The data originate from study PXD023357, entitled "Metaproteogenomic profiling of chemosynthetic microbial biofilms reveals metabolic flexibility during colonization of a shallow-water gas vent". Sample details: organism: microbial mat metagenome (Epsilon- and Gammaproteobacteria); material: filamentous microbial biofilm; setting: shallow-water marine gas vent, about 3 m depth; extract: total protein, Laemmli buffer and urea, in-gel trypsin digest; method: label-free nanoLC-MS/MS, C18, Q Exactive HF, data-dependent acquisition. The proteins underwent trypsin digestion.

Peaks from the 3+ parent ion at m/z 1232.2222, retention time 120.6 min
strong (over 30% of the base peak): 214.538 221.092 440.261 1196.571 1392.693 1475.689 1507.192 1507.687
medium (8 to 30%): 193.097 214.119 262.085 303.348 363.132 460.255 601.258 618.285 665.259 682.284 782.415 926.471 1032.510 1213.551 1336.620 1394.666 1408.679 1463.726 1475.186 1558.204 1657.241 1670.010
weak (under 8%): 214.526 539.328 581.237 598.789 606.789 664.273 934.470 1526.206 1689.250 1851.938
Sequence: GYVEMTPEDM(+15.99)AFS(+27.99)EPDPYKAPVPAMDNEVPPAR
Reliability: long shot
Precursor neutral mass: 3693.645 Da
Peak labels: 1507.687 (y27++); 440.261 (y4); 1475.689 (y27-CH4SO++); 1196.571 (y11); 1392.693 (y13); 221.092 (b2); 782.415 (y7); 193.097 (a2); 1463.726 (y14); 926.471 (y17++); 460.255 (int PYKA); 1558.204 (y28++); 1032.510 (y19++); 539.328 (y5); 1526.206 (y28-CH4SO++); 598.789 (y11++); 1851.938 (y17)